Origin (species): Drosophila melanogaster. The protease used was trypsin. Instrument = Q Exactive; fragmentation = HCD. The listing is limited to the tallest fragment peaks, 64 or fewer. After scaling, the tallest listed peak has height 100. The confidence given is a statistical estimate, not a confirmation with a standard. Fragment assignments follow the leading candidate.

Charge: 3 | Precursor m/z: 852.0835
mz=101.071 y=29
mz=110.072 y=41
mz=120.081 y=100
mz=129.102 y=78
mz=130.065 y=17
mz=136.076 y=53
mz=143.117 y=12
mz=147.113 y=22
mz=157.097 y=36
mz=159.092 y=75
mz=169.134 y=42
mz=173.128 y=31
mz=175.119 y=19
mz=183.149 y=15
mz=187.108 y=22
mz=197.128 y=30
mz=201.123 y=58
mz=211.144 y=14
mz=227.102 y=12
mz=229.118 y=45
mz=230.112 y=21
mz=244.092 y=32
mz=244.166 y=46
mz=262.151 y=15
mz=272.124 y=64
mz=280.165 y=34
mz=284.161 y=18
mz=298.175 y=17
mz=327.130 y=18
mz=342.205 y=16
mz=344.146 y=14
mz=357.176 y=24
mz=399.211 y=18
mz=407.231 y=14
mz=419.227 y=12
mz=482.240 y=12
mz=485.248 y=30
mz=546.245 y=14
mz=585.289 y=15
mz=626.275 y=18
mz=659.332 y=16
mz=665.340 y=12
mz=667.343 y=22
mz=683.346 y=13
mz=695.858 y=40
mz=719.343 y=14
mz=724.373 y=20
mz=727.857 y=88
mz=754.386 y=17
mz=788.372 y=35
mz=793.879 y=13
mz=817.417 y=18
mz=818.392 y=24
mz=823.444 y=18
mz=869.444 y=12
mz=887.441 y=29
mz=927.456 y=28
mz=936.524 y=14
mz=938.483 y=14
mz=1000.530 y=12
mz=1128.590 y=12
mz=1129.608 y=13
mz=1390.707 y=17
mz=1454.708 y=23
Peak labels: y1+ (175.119), y2+ (262.151), y3+ (399.211), y4+ (546.245), y5+ (659.332), y6+ (788.372), y7+ (887.441), y8+ (1000.530), y9+ (1128.590), y12+ (1454.708), y12++ (727.857), b2+ (157.097), b3+ (272.124), y6-CH4SO+ (724.373), y7-CH4SO+ (823.444), y8-CH4SO+ (936.524), y12-CH4SO+ (1390.707), y12-CH4SO++ (695.858), y12-NH3++ (719.343), a2+ (129.102), internal-PNN[+0.9840] (327.130), internal-LLD (342.205), internal-DLD (344.146), internal-LDQ (357.176), internal-PNN[+0.9840]QLV (667.343), imm. Q (101.071), imm. H (110.072)
Shortlist:
1. GVDLDQLLDMPNN[+0.9840]QLVELM[+15.9949]HSR (low, 60%)
2. GVDLDQLLDMPN[+0.9840]NQLVELM[+15.9949]HSR (very low, 35%)
The peaks do not settle the modification site.
Neutral mass: 2553.229 Da